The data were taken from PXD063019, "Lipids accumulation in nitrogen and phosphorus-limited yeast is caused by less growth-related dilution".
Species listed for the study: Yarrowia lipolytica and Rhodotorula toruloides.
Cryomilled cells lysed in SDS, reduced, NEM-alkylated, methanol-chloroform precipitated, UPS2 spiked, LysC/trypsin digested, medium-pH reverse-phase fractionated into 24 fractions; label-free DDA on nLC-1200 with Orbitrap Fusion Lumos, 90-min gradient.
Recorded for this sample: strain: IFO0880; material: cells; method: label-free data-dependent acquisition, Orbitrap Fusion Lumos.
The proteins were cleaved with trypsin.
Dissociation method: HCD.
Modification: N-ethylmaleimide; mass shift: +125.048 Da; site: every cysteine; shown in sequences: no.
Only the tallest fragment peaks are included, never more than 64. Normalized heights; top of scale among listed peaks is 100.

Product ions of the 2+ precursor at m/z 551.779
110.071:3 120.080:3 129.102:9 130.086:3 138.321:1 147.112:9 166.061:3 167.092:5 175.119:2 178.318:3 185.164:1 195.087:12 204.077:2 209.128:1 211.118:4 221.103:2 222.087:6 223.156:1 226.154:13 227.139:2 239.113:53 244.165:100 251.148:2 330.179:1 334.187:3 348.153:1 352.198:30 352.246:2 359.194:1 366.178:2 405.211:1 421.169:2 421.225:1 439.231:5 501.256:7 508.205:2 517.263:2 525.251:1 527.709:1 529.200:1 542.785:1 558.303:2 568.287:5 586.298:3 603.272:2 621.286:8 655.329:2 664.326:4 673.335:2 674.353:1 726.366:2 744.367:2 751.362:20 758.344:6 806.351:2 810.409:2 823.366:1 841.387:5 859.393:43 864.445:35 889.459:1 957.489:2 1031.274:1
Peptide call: THLSFSADPK [confident, 99%]
Mods: none
Elemental formula: C49H75N13O16
Intensity explained: 82%
Bonds covered: 9 of 9
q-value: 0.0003
Order not fixed by the main ion series: none
Fragment annotation:
110.071 3 immonium H
120.080 3 immonium F
129.102 9 y1-H2O
130.086 3 y1-NH3
138.321 1 ?
147.112 9 y1
166.061 3 ?
167.092 5 ?
175.119 2 ?
178.318 3 ?
185.164 1 ?
195.087 12 ?
204.077 2 ?
209.128 1 ?
211.118 4 a2
221.103 2 b2-H2O
222.087 6 ?
223.156 1 internal HL-CO
226.154 13 y2-H2O
227.139 2 y2-NH3
239.113 53 b2
244.165 100 y2
251.148 2 internal HL
330.179 1 ?
334.187 3 b3-H2O
348.153 1 ?
352.198 30 b3
352.246 2 ?
359.194 1 y3
366.178 2 ?
405.211 1 ?
421.169 2 internal FSAD
421.225 1 ?
439.231 5 b4
501.256 7 y9++
508.205 2 ?
517.263 2 y5
525.251 1 ?
527.709 1 ?
529.200 1 ?
542.785 1 ?
558.303 2 a5
568.287 5 b5-H2O
586.298 3 b5
603.272 2 ?
621.286 8 ?
655.329 2 ?
664.326 4 y6
673.335 2 b6
674.353 1 ?
726.366 2 ?
744.367 2 b7
751.362 20 y7
758.344 6 ?
806.351 2 ?
810.409 2 ?
823.366 1 ?
841.387 5 b8-H2O
859.393 43 b8
864.445 35 y8
889.459 1 ?
957.489 2 ?
1031.274 1 ?